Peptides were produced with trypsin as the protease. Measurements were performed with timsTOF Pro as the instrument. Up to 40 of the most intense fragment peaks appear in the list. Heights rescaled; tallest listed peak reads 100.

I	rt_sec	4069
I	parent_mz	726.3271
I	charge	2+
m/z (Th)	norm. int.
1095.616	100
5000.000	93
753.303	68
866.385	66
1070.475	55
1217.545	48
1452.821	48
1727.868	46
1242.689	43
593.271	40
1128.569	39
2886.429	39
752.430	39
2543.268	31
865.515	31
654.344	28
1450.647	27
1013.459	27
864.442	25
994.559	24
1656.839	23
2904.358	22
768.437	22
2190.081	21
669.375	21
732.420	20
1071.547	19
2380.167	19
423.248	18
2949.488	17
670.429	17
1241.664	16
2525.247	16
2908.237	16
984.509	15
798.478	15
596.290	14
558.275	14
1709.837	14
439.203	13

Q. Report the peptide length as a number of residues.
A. The peptide has 12 residues.

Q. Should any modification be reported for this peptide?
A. Yes. To report: carbamidomethylation on C7 and carbamidomethylation on C10.

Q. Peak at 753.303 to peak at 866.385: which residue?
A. Measured gap 113.082 versus residue mass 113.084: a match to leucine or isoleucine (L/I).

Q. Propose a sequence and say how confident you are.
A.
#1 FSFGFLC(+57.02)GQC(+57.02)TK [99%]

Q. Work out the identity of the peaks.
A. 439.203 = b4; 593.271 = y5; 753.303 = y6; 866.385 = y7; 1013.459 = y8; 1070.475 = y9; 1217.545 = y10

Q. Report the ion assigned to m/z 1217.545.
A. The peak at m/z 1217.545 is assigned to y10, which represents the last 10 residues (FGFLCGQCTK), charge 1+.

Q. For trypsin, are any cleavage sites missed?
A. Zero.

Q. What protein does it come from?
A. Uncharacterized protein (EDS130_LOCUS31669, A0A815FMX7, Adineta ricciae), residues 24 to 35 (other genes whose proteins hold it: 7).

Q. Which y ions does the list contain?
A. y5, y6, y7, y8, y9 and y10.